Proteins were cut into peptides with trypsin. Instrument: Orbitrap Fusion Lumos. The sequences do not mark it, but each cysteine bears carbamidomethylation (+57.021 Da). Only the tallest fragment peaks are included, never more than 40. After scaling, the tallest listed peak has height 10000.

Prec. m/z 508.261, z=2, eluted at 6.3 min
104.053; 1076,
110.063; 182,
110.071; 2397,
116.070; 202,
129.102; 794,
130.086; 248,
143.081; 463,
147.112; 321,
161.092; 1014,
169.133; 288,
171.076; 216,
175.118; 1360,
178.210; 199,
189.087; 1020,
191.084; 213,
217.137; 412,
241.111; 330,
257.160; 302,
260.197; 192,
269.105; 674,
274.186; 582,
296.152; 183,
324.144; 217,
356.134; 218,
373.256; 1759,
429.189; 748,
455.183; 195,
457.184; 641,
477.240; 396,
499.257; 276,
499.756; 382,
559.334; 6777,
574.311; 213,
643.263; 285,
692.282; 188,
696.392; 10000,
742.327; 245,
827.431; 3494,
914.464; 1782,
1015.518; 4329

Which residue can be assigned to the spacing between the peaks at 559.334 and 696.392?
Gap of 137.058 observed, consistent with residue mass 137.059 for histidine (H).

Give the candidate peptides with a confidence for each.
1) TSMHWVVR (near certain)

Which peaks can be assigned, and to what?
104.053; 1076 [imm. M],
110.063; 182 [none],
110.071; 2397 [imm. H],
116.070; 202 [none],
129.102; 794 [none],
130.086; 248 [none],
143.081; 463 [none],
147.112; 321 [none],
161.092; 1014 [a2],
169.133; 288 [none],
171.076; 216 [b2-H2O],
175.118; 1360 [y1],
178.210; 199 [none],
189.087; 1020 [b2],
191.084; 213 [none],
217.137; 412 [none],
241.111; 330 [int(MH-CO)],
257.160; 302 [y2-NH3],
260.197; 192 [none],
269.105; 674 [int(MH)],
274.186; 582 [y2],
296.152; 183 [int(HW-CO)],
324.144; 217 [int(HW)],
356.134; 218 [none],
373.256; 1759 [y3],
429.189; 748 [a4],
455.183; 195 [int(MHW)],
457.184; 641 [b4],
477.240; 396 [none],
499.257; 276 [precursor-H2O²⁺],
499.756; 382 [none],
559.334; 6777 [y4],
574.311; 213 [none],
643.263; 285 [b5],
692.282; 188 [none],
696.392; 10000 [y5],
742.327; 245 [b6],
827.431; 3494 [y6],
914.464; 1782 [y7],
1015.518; 4329 [none]

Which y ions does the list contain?
y1, y2, y3, y4, y5, y6 and y7.

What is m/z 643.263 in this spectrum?
At m/z 643.263 the ion is b5, which denotes the first 5 residues (TSMHW), charge 1+.

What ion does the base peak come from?
mz=696.392; ion=y5; description=the last 5 residues (HWVVR), charge 1+

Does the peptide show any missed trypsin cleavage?
It has none.